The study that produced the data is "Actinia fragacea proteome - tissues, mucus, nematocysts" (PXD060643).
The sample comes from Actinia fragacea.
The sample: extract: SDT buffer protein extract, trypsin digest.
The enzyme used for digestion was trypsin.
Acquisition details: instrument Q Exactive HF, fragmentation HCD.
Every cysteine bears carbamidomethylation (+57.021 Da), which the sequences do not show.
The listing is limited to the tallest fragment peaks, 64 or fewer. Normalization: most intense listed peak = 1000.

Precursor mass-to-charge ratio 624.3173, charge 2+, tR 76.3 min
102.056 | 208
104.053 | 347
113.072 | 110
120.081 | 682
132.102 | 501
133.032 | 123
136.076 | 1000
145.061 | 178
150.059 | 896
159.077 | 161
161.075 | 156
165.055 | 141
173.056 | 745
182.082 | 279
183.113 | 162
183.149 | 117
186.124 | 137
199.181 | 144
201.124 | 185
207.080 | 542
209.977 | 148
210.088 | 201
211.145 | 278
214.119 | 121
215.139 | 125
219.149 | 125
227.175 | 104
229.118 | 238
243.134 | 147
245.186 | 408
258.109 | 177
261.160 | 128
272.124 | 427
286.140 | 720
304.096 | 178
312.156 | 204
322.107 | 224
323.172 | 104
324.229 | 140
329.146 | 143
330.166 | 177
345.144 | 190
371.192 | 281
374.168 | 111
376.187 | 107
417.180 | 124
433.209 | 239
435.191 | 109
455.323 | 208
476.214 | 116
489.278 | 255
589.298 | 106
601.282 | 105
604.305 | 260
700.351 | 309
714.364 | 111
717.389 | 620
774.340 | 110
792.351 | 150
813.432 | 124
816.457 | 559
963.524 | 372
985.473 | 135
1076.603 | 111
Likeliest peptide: VTELQEIIDGM, probability 99%
PTMs: none | Intensity explained: 30% | Cleavages seen: 7 of 10 | Protein: GRIP and coiled-coil domain-containing protein 2-like (LOC116301995, A0A6P8IJG5) | Residues: 1689-1699 | Measured neutral mass: 1246.620 Da
Marked peaks:
102.056 | 208 <imm E>
104.053 | 347 <imm M>
113.072 | 110 <unassigned>
120.081 | 682 <unassigned>
132.102 | 501 <unassigned>
133.032 | 123 <unassigned>
136.076 | 1000 <unassigned>
145.061 | 178 <unassigned>
150.059 | 896 <y1>
159.077 | 161 <unassigned>
161.075 | 156 <unassigned>
165.055 | 141 <unassigned>
173.056 | 745 <unassigned>
182.082 | 279 <unassigned>
183.113 | 162 <b2-H2O>
183.149 | 117 <unassigned>
186.124 | 137 <unassigned>
199.181 | 144 <unassigned>
201.124 | 185 <b2>
207.080 | 542 <y2>
209.977 | 148 <unassigned>
210.088 | 201 <unassigned>
211.145 | 278 <unassigned>
214.119 | 121 <unassigned>
215.139 | 125 <unassigned>
219.149 | 125 <unassigned>
227.175 | 104 <unassigned>
229.118 | 238 <unassigned>
243.134 | 147 <unassigned>
245.186 | 408 <unassigned>
258.109 | 177 <unassigned>
261.160 | 128 <unassigned>
272.124 | 427 <unassigned>
286.140 | 720 <internal-IDG>
304.096 | 178 <y3-H2O>
312.156 | 204 <b3-H2O>
322.107 | 224 <y3>
323.172 | 104 <unassigned>
324.229 | 140 <unassigned>
329.146 | 143 <unassigned>
330.166 | 177 <b3>
345.144 | 190 <unassigned>
371.192 | 281 <internal-ELQ>
374.168 | 111 <unassigned>
376.187 | 107 <unassigned>
417.180 | 124 <y4-H2O>
433.209 | 239 <unassigned>
435.191 | 109 <y4>
455.323 | 208 <unassigned>
476.214 | 116 <unassigned>
489.278 | 255 <unassigned>
589.298 | 106 <unassigned>
601.282 | 105 <unassigned>
604.305 | 260 <unassigned>
700.351 | 309 <b6>
714.364 | 111 <unassigned>
717.389 | 620 <unassigned>
774.340 | 110 <unassigned>
792.351 | 150 <unassigned>
813.432 | 124 <b7>
816.457 | 559 <unassigned>
963.524 | 372 <unassigned>
985.473 | 135 <unassigned>
1076.603 | 111 <unassigned>